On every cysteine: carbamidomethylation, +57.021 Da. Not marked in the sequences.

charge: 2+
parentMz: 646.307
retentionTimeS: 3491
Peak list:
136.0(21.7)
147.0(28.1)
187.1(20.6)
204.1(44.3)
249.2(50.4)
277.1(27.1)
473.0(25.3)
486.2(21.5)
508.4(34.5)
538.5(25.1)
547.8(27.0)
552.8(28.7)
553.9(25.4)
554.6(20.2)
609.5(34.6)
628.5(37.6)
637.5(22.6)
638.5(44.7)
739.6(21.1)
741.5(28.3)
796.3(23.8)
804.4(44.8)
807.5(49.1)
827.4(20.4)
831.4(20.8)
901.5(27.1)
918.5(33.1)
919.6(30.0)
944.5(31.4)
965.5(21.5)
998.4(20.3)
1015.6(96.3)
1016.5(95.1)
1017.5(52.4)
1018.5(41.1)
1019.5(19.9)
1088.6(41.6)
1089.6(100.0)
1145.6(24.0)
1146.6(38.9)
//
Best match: YINFEHNVAGQ
Conf.: confident
Competing matches: none
PTMs: none; Formula: C58H82N16O18; Bond coverage: 7 of 10; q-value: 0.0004; Protein match: Nuclear pore complex protein Nup160 (NUP160, Q12769); Residues: 421-431; Species: Homo sapiens; Termini: one end was not made by the enzyme; Order taken from the database: Y1-I2, E5-H6, V8-A9
Marked peaks: 147.0 is y1+ +Q, 204.1 is y2+ +G, 901.5 is y8+, 1015.6 is y9+ +N, 508.4 is y9++, 277.1 is b2+ +YI, 538.5 is b4+ +NF, 804.4 is b6+ +EH, 918.5 is b7+ +N, 1088.6 is b9+ +VA, 1145.6 is b10+ +G, 187.1 is y2-NH3+, 998.4 is y9-NH3+, 249.2 is a2+, 637.5 is parent-H2O++

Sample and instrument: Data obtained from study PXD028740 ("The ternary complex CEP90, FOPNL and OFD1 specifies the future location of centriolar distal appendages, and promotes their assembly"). The origin of the sample is Homo sapiens. Experimental condition: strain: HEK293 Flp-In T-REx; material: centrosome-nucleus complexes; extract: streptavidin pull-down (BioID). Protein cleavage by trypsin. These are CID spectra acquired on Orbitrap Fusion. Fragment masses are of low resolution, good to about 0.5 m/z.